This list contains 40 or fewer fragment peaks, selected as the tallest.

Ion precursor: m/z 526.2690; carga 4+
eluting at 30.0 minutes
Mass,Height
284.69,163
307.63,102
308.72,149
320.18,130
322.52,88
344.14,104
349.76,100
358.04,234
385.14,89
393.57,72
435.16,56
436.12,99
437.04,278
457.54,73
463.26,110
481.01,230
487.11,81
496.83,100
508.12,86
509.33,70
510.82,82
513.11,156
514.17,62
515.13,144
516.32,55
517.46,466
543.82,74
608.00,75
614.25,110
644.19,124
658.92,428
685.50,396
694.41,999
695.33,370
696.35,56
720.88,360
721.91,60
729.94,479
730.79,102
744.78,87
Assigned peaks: y5 at 614.25, y5^2 at 307.63, y9^2 at 543.82, y11^2 +TE at 658.92, y13^2 +AA at 729.94, y13^3 at 487.11, b3 +IRD at 385.14, b4 +Q at 513.11, b5 +M at 644.19, b5^2 at 322.52, b7^2 +AA at 393.57, b13^2 at 744.78, b6^2 or y6^2 at 358.04, y12^3 or b12^3 at 463.26, b12-H2O^2 or y12-H2O^2 at 685.50, y12^2 or b12^2 at 694.41, b4 iso1 at 514.17
Call: IRDQMAATEQDKTPLQQ[+0.9840]K - 50%; alternatively IRDQMAATEQDKTPLQ[+0.9840]QK - 35%; alternatively IRDQMAATEQ[+0.9840]DKTPLQQK - 10%
Positional isomers that this scan does not fully resolve.
Observed mass: 2101.047 Da

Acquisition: The digest was prepared with trypsin. MS/MS fragmentation: CID. Fragment m/z values are accurate only to about 0.5.